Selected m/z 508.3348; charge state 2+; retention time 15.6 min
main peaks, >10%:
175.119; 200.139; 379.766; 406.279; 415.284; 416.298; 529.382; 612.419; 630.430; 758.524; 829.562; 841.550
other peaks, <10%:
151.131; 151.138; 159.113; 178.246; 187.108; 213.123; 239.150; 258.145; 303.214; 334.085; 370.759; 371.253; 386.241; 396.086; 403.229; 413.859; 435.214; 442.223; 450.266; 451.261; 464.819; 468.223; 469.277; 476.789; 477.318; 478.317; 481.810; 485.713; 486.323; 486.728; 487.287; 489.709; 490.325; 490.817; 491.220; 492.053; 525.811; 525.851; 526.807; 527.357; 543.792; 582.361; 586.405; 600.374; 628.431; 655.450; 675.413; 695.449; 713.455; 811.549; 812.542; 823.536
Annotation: 175.119 (y1+), 303.214 (y2+), 416.298 (y3+), 529.382 (y4+), 630.430 (y5+), 758.524 (y6+), 379.766 (y6++), 829.562 (y7+), 415.284 (y7++), 464.819 (y8++), 187.108 (b2+), 258.145 (b3+), 386.241 (b4+), 487.287 (b5+), 600.374 (b6+), 713.455 (b7+), 841.550 (b8+), 612.419 (y5-H2O+), 370.759 (y6-H2O++), 371.253 (y6-NH3++), 811.549 (y7-H2O+), 812.542 (y7-NH3+), 406.279 (y7-H2O++), 469.277 (b5-H2O+), 582.361 (b6-H2O+), 695.449 (b7-H2O+), 823.536 (b8-H2O+), 159.113 (a2+), 200.139 (int(AK))
Assignment: SVAKTILKR
Estimated confidence: 99%
Modifications: none | Molecular formula: C45H86N14O12 | Mass error: +0.1 ppm | Matched intensity: 79% | Measured neutral mass: 1014.655 Da

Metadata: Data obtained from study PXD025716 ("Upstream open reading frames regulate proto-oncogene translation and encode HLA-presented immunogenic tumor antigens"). The origin of the sample is Homo sapiens. The sample: material: CD34-enriched hematopoietic progenitor cells from mobilized blood; clinical group: benign (no hematological malignancy); extract: HLA class I peptides (W6/32 immunoaffinity); method: nano-LC-MS/MS, Orbitrap Fusion Lumos, CID, positive. The peptides were measured without protease digestion. Tandem mass spectra were obtained by CID.